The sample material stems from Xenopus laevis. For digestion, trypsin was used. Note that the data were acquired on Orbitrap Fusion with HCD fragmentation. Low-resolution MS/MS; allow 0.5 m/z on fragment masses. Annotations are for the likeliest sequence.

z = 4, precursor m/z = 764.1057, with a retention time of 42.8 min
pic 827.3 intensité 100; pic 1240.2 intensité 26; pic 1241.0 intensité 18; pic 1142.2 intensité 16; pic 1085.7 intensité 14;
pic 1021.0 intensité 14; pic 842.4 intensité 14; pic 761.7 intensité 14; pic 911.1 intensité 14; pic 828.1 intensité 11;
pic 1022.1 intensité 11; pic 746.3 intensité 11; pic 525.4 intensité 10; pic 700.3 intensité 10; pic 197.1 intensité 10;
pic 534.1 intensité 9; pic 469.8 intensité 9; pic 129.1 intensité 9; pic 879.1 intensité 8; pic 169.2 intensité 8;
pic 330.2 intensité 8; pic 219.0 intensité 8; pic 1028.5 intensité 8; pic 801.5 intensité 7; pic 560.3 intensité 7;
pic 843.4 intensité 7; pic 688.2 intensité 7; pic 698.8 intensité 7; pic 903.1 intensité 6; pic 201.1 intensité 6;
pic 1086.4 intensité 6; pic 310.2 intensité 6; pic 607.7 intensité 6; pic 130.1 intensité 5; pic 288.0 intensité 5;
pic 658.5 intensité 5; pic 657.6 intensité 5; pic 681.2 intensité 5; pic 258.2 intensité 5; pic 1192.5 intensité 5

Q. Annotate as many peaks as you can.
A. 560.3 y5; 801.5 y7; 469.8 y8²⁺; 534.1 y9²⁺; 842.4 y15²⁺; 911.1 y16²⁺; 607.7 y16³⁺; 1021.0 y18²⁺; 681.2 y18³⁺; 1085.7 y19²⁺; 1142.2 y20²⁺; 761.7 y20³⁺; 1240.2 y22²⁺; 827.3 y22³⁺; 879.1 y24³⁺; 219.0 b2; 201.1 b2-H2O; 330.2 b3-H2O

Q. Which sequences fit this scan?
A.
- MSEAGVPVIEGYHGDDQSDQHLKEQAGR [99%]

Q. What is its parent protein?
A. Methylcrotonoyl-CoA carboxylase subunit alpha, mitochondrial (mccc1.S, Q6GMB7), residues 164 to 191; number of other genes with the same peptide: 1.

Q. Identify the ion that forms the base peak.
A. The m/z 827.3 peak is y22³⁺, meaning the last 22 residues (PVIEGYHGDDQSDQHLKEQAGR), charge 3+.